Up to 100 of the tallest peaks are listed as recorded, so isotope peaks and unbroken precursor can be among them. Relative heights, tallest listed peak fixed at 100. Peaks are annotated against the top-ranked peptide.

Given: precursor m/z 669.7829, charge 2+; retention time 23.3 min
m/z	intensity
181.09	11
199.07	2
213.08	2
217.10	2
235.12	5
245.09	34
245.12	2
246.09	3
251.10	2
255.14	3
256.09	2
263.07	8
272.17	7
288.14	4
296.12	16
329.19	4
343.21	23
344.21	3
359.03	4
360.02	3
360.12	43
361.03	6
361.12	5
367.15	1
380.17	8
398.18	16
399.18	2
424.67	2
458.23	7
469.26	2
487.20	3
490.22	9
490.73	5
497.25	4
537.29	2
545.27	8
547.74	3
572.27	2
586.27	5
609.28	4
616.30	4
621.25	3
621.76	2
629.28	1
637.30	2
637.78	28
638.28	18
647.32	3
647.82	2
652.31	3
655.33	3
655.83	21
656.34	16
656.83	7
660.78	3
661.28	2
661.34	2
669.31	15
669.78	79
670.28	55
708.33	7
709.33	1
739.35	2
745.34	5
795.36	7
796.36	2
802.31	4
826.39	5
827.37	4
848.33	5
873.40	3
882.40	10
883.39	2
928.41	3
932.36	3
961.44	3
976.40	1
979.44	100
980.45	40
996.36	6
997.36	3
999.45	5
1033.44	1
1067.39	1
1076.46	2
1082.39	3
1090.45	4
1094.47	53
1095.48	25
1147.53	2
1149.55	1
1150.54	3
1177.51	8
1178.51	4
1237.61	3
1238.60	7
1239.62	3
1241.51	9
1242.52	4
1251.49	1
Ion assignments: 272.17: y2+ +PR, 343.21: y3+ +A, 458.23: y4+ +D, 545.27: y5+ +S, 708.33: y6+ +Y, 795.36: y7+ +S, 398.18: y7++, 882.40: y8+ +S, 979.44: y9+ +P, 490.22: y9++, 1094.47: y10+ +D, 547.74: y10++, 1241.51: y11+ +M[Oxidation], 621.25: y11++, 245.09: b2+ +PM[Oxidation], 360.12: b3+ +D, 996.36: b9+, 1067.39: b10+ +A, 255.14: y2-NH3+, 961.44: y9-H2O+, 1076.46: y10-H2O+, 1177.51: y11-CH4SO+, 296.12: b3-CH4SO+, 932.36: b9-CH4SO+, 637.78: precursor-CH4SO++, 660.78: precursor-H2O++, 669.78: precursor++, 263.07: int. M[Oxidation]D, 344.21: y3+ 13C, 361.12: b3+ 13C, 490.73: y9++ 13C, 621.76: y11++ 13C, 638.28: precursor-CH4SO++ 13C, 661.28: precursor-H2O++ 13C, 670.28: precursor++ 13C, 709.33: y6+ 13C, 796.36: y7+ 13C, 883.39: y8+ 13C, 980.45: y9+ 13C, 997.36: b9+ 13C, 1095.48: y10+ 13C, 1178.51: y11-CH4SO+ 13C
Leading candidate: PM[Oxidation]DPSSYSDAPR
Confidence: high, 99%
Formula: C55H83N15O22S; Theoretical neutral mass: 1337.5558 Da; Share of listed intensity explained: 74%; Bonds covered: 10 of 11; Protein match: Polyglutamine-binding protein 1 (PQBP1, O60828); Location: 203-214; Neutral mass: 1337.551 Da; Residues the ladder does not order: P11-R12

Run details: Sample species: Homo sapiens. Conditions of this sample: strain: BT-474; material: cultured breast cancer cells; extract: full proteome, hydrophilic strong anion exchange fractionation; fraction: 20. Which fragmentation method? HCD.